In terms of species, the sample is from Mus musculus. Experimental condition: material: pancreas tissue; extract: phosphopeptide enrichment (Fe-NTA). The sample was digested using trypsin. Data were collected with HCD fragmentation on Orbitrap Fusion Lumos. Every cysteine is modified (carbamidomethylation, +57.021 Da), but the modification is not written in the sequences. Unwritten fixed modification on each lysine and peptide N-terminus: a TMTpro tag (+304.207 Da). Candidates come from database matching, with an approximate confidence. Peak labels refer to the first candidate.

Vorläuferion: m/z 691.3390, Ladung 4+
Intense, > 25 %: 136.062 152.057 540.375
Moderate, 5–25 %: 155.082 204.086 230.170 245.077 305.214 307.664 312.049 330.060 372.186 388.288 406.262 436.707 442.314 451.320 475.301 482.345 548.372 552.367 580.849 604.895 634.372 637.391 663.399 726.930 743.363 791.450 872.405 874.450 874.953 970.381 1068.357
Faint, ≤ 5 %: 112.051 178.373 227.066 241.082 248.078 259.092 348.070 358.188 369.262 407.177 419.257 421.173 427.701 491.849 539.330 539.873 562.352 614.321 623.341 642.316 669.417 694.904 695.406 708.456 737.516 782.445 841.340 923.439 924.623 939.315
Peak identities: 451.320 is y1 +K, 442.314 is y2²⁺ +K, 491.849 is y3²⁺ +V, 540.375 is y4²⁺ +P, 604.895 is y5²⁺ +E, 669.417 is y6²⁺ +E, 726.930 is y7²⁺ +D, 791.450 is y8²⁺ +E, 419.257 is b2 +GG, 939.315 is b6, 1068.357 is b7 +E, 782.445 is y8-H2O²⁺, 841.340 is b6-H3PO4, 970.381 is b7-H3PO4, 305.214 is cleaved tag
Potential peptides:
1. GGS(+79.97)S(+79.97)GEELEDEEPVKK (prob. 99%)
Modified residues: phosphorylation on S3 and phosphorylation on S4 | Calculated monoisotopic mass: 2761.3282 Da | Error: -0.5 ppm | Share of listed intensity explained: 27% | Source protein: Hepatoma-derived growth factor-related protein 2 (Hdgfl2, Q3UMU9) | Residues: 364-379 | Protein's organism: Mus musculus | Precursor neutral mass: 2761.327 Da | Residues the ladder does not order: G1-G2, S3-E6